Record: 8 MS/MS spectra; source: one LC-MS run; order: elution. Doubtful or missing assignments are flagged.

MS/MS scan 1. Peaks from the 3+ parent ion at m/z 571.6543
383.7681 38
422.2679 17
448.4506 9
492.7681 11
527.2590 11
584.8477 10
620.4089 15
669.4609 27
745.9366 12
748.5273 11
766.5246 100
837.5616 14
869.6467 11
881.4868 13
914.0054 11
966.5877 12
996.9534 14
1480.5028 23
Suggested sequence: QVTTDTTEAPPVKVVK
P(correct): 0.90
Monoisotopic mass: 1711.9356 Da; Precursor error: +3.2 ppm; Backbone bonds with an ion: 5 of 15; Peptide ends: one end was not made by the enzyme
Assignments: [(669.4609, "y6"), (766.5246, "y7"), (383.7681, "y7²⁺"), (837.5616, "y8"), (966.5877, "y9"), (584.8477, "y11²⁺")]

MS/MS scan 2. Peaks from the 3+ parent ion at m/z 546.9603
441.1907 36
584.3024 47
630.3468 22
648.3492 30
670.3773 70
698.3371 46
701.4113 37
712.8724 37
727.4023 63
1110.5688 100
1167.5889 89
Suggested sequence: TIEKPVEDPSE(+57.02)LPK
P(correct): 0.30
Next best: TIEKPVEDPSELPK(+57.02), probability 0.05; something unlisted, probability 0.65
Assignments (best match): [(630.3468, "y5"), (727.4023, "y6"), (1167.5889, "y10"), (584.3024, "y10²⁺"), (648.3492, "y11²⁺"), (712.8724, "y12²⁺")]

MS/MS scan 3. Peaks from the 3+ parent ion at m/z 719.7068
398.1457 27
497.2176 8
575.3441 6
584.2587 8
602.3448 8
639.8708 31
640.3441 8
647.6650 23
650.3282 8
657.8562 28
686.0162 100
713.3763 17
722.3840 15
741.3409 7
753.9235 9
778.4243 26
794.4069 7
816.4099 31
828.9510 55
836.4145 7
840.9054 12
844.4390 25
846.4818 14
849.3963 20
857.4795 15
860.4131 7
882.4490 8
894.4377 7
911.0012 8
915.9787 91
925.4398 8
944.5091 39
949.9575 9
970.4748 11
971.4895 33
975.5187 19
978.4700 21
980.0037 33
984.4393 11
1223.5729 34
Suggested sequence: TPQC(+71.04)TIQGSIGRPGDDTVLK
P(correct): 0.40
Next best: something unlisted, probability 0.60
Assignments: [(575.3441, "y5"), (844.4390, "y8"), (657.8562, "y13²⁺"), (778.4243, "y15²⁺"), (828.9510, "y16²⁺"), (915.9787, "y17²⁺"), (980.0037, "y18²⁺"), (849.3963, "b16²⁺"), (713.3763, "y14-NH3²⁺"), (971.4895, "y18-NH3²⁺"), (584.2587, "b5-H2O")]

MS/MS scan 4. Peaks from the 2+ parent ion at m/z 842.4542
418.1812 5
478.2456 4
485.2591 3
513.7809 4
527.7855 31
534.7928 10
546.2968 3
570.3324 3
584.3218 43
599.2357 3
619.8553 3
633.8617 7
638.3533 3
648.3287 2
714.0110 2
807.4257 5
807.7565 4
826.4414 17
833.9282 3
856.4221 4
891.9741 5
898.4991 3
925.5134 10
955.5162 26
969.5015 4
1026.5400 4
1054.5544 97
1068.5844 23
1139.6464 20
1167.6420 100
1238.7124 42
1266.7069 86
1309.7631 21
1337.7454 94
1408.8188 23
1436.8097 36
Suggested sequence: VVLQRDDVELVAVND
P(correct): 0.99
Monoisotopic mass: 1682.8839 Da; Precursor error: +5.9 ppm; Backbone bonds with an ion: 7 of 14; Peptide ends: one end was not made by the enzyme
Assignments: [(826.4414, "b7"), (925.5134, "b8"), (1054.5544, "b9"), (527.7855, "b9²⁺"), (1167.6420, "b10"), (584.3218, "b10²⁺"), (1266.7069, "b11"), (633.8617, "b11²⁺"), (1337.7454, "b12"), (1436.8097, "b13"), (1139.6464, "a10"), (1238.7124, "a11"), (1408.8188, "a13"), (833.9282, "precursor-NH3²⁺")]

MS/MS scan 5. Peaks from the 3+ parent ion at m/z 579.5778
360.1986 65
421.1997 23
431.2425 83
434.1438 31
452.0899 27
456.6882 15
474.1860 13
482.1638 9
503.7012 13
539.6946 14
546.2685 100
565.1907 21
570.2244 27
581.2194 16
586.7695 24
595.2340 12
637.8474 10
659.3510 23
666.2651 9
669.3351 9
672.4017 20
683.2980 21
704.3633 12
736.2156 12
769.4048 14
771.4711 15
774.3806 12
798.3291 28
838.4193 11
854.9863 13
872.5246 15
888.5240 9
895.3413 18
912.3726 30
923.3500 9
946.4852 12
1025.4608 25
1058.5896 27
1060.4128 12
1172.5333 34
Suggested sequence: MC(+57.02)C(+57.02)LFINDLDAGAGR, carrying an aluminium ion in place of three protons (+23.958 Da) at an undetermined site
P(correct): 0.90
Assignments: [(360.1986, "y4"), (431.2425, "y5"), (546.2685, "y6"), (659.3510, "y7"), (798.3291, "y8"), (912.3726, "y9"), (456.6882, "y9²⁺"), (1025.4608, "y10"), (1172.5333, "y11"), (586.7695, "y11²⁺"), (565.1907, "b4"), (895.3413, "y9-NH3"), (581.2194, "internal-C(+57.02)C(+57.02)LF")]

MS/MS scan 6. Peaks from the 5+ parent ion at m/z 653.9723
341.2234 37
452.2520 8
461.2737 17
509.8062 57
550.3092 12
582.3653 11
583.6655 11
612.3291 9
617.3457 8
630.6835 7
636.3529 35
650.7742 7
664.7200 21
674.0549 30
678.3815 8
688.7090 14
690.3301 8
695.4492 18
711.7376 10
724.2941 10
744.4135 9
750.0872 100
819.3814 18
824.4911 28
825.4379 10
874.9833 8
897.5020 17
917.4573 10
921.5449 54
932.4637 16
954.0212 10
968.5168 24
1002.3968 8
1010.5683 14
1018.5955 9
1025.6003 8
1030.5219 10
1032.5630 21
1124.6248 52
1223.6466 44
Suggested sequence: ALKN(+0.98)GIAVEKPIYNHVTGLLDPPELIQPPK
P(correct): 0.75
Next best: something unlisted, probability 0.25
Assignments: [(341.2234, "y3"), (582.3653, "y5"), (695.4492, "y6"), (824.4911, "y7"), (921.5449, "y8"), (461.2737, "y8²⁺"), (1018.5955, "y9"), (509.8062, "y9²⁺"), (897.5020, "b9"), (1025.6003, "b10"), (825.4379, "b15²⁺"), (874.9833, "b16²⁺"), (583.6655, "b16³⁺"), (617.3457, "b17³⁺"), (954.0212, "b18²⁺"), (636.3529, "b18³⁺"), (1010.5683, "b19²⁺"), (674.0549, "b19³⁺"), (711.7376, "b20³⁺"), (1124.6248, "b21²⁺"), (750.0872, "b21³⁺"), (452.2520, "y4-NH3"), (678.3815, "internal-PPELIQ")]

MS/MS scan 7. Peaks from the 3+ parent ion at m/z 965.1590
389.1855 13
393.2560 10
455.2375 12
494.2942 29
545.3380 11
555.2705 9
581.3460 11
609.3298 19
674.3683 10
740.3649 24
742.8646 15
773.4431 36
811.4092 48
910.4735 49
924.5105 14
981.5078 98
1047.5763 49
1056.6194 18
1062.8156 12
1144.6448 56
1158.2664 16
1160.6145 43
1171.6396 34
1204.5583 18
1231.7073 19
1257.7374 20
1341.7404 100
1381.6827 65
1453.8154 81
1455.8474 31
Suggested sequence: SLEPQNLKELTSTAGEDVAVAMN(+0.98)TFVK
P(correct): 0.90
Monoisotopic mass: 2892.4427 Da; Precursor error: +4.3 ppm; Backbone bonds with an ion: 9 of 26
Assignments: [(393.2560, "y3"), (494.2942, "y4"), (609.3298, "y5"), (740.3649, "y6"), (811.4092, "y7"), (910.4735, "y8"), (981.5078, "y9"), (1381.6827, "y13"), (555.2705, "b5"), (581.3460, "internal-PQNLK")]

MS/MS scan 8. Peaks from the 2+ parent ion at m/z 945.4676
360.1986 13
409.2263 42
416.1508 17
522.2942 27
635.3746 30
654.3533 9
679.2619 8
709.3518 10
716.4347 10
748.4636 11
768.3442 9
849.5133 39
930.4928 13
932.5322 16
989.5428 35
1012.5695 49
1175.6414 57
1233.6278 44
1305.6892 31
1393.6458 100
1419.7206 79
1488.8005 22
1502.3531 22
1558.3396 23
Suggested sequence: AVDGQDEYYTLILN(+0.98)FK
P(correct): 0.85
Next best: something unlisted, probability 0.15
Monoisotopic mass: 1888.9095 Da; Precursor error: +5.9 ppm; Backbone bonds with an ion: 7 of 15
Assignments: [(522.2942, "y4"), (635.3746, "y5"), (748.4636, "y6"), (849.5133, "y7"), (1012.5695, "y8"), (1175.6414, "y9"), (1419.7206, "y11")]

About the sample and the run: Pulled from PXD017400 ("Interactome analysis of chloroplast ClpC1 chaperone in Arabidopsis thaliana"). The specimen is from Arabidopsis thaliana. Strep-Tactin XT affinity purification, SDS-PAGE, 6 gel slices per lane, in-gel trypsin digestion, nanoLC C18 100 min gradient, Q Exactive data-dependent MS/MS. Conditions of this sample: material: rosette leaf, StrepTactin affinity eluate. The protease here was trypsin. MS instrument: Q Exactive.